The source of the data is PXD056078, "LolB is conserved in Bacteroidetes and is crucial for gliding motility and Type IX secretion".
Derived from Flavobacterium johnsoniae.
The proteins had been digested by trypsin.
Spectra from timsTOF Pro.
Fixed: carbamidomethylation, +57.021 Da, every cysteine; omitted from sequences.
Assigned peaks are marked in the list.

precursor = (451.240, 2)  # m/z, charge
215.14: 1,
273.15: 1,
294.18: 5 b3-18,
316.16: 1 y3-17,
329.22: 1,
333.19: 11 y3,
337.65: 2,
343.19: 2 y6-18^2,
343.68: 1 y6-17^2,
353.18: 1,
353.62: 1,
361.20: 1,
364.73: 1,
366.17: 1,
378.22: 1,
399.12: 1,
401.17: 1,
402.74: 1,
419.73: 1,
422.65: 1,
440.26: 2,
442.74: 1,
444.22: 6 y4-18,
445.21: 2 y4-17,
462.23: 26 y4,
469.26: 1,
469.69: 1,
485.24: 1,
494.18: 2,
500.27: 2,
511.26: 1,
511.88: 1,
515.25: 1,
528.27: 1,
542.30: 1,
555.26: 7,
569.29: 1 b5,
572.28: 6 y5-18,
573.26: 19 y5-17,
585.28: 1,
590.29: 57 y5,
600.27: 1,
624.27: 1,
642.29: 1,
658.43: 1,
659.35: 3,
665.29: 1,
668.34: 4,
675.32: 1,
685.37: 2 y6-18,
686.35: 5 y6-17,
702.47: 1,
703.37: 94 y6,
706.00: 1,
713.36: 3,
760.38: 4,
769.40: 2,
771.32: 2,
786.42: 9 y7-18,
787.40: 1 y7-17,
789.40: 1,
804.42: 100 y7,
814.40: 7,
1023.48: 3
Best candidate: PTLQETGR - secure, 99%
Modified residues: none
Bonds covered: 5 of 7
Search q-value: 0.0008
From protein: Inosine-5'-monophosphate dehydrogenase (guaB, A0A1M7C5P0)
Location: 455-462
Taxon: Flavobacterium johnsoniae
Neutral mass: 900.465 Da
Peptide ends: one end was not made by the enzyme